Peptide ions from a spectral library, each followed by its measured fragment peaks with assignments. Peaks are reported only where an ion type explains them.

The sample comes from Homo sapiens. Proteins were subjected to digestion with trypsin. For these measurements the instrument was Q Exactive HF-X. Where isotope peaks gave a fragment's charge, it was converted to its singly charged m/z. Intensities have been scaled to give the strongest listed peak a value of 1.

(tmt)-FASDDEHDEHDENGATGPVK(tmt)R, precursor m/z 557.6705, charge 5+
110.07 , 1.00 <immonium H>
1014.63 , 0.57 <y8>
765.36 , 0.53 <b5>
230.17 , 0.53 <whole tag>
1128.67 , 0.51 <y9>
886.57 , 0.44 <y6>
1146.49 , 0.42 <b8>
650.34 , 0.42 <b4>
175.12 , 0.37 <y1>
1275.54 , 0.37 <b9>
785.52 , 0.28 <y5>
1372.74 , 0.27 <y11>
1257.72 , 0.23 <y10>
1240.70 , 0.22 <y10-NH3>
894.41 , 0.21 <b6>
253.09 , 0.20 <HD internal>
448.28 , 0.18 <b2>
102.06 , 0.18 <immonium E>
377.24 , 0.18 <b1>
1509.80 , 0.14 <y12>
957.61 , 0.12 <y7>
249.10 , 0.12 <EH-H2O internal>
728.50 , 0.11 <y4>
535.31 , 0.11 <b3>
1355.72 , 0.11 <y11-NH3>
267.11 , 0.10 <EH internal>
Confidence in the match: high, 99%

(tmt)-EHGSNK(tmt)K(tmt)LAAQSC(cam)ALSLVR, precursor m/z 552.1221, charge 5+
1653.01 , 1.00 <b9>
1724.05 , 0.89 <b10>
474.30 , 0.77 <y4>
1852.11 , 0.67 <b11>
1581.97 , 0.54 <b8>
1468.89 , 0.44 <b7>
2071.17 , 0.43 <a13>
587.39 , 0.36 <y5>
1921.12 , 0.36 <b12-H2O>
175.12 , 0.28 <y1>
658.43 , 0.28 <y6>
230.17 , 0.28 <whole tag>
1824.11 , 0.25 <a11>
1939.14 , 0.24 <b12>
2099.17 , 0.20 <b13>
1553.98 , 0.17 <a8>
133.04 , 0.16 <immonium C(cam)>
1911.14 , 0.15 <a12>
387.27 , 0.14 <y3>
1696.05 , 0.14 <a10>
110.07 , 0.13 <immonium H>
257.16 , 0.12 <y2-NH3>
274.19 , 0.12 <y2>
1625.02 , 0.12 <a9>
359.21 , 0.11 <b1>
173.13 , 0.10 <LS-CO internal>
201.12 , 0.09 <LS internal>
248.64 , 0.09 <b2^2+>
2081.15 , 0.08 <b13-H2O>
2170.21 , 0.08 <b14>
Confidence in the match: high, 99%

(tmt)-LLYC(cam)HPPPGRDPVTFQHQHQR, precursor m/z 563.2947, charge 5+
110.07 , 1.00 <immonium H>
230.17 , 0.33 <whole tag>
1799.91 , 0.32 <y15>
456.34 , 0.28 <b2>
619.40 , 0.27 <b3>
779.43 , 0.27 <b4>
175.12 , 0.24 <y1>
1702.86 , 0.22 <y14>
120.08 , 0.21 <immonium F>
705.36 , 0.20 <y5>
568.30 , 0.16 <y4>
343.25 , 0.16 <b1>
440.24 , 0.15 <y3>
136.08 , 0.14 <immonium Y>
1081.54 , 0.14 <y8>
133.04 , 0.13 <immonium C(cam)>
888.50 , 0.12 <a5>
751.44 , 0.12 <a4>
1782.88 , 0.12 <y15-NH3>
523.26 , 0.10 <PPGRD internal>
620.32 , 0.10 <PPPGRD internal>
1277.65 , 0.10 <y10>
101.07 , 0.09 <immonium Q>
916.49 , 0.07 <b5>
1896.96 , 0.07 <y16>
Confidence in the match: high, 99%